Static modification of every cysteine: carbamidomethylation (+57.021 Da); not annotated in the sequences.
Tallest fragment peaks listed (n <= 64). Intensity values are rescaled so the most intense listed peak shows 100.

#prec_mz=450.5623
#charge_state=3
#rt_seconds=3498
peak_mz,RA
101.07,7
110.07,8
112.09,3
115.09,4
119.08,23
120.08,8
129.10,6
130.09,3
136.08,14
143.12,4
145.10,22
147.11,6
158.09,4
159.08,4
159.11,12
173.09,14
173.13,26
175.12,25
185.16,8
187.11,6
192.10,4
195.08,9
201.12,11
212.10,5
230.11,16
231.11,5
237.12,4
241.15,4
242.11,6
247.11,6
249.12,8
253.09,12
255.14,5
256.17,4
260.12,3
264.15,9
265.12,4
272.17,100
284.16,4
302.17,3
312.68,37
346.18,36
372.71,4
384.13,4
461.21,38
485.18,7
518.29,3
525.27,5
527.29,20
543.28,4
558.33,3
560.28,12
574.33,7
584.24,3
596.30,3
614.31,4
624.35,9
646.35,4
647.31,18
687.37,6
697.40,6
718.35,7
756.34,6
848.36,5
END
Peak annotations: 175.12 is y1 +R, 346.18 is y3 +GN, 461.21 is y4 +D, 560.28 is y5 +V, 647.31 is y6 +S, 718.35 is y7 +A, 173.09 is b2 +TA, 260.12 is b3 +S, 158.09 is y1-NH3, 242.11 is b3-H2O, 543.28 is b6-H2O, 614.31 is b7-H2O, 145.10 is a2, 212.10 is internal SAA-H2O, 230.11 is internal SAA, 284.16 is internal SLT-H2O, 302.17 is internal SLT, 112.09 is immonium R-NH3
Shortlist: {"TASLTSAASVDGNR": "very strong"}
Theoretical neutral mass: 1348.6583 Da
Precursor error: +5.0 ppm
Source protein: Protein NDRG2 (NDRG2, Q9UN36)
Taxon: Homo sapiens

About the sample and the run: Organism: Homo sapiens. The sample: material: colorectal tissue, microdissected cells (FFPE); clinical group: normal mucosa. enzyme=trypsin. Precursors were fragmented using HCD.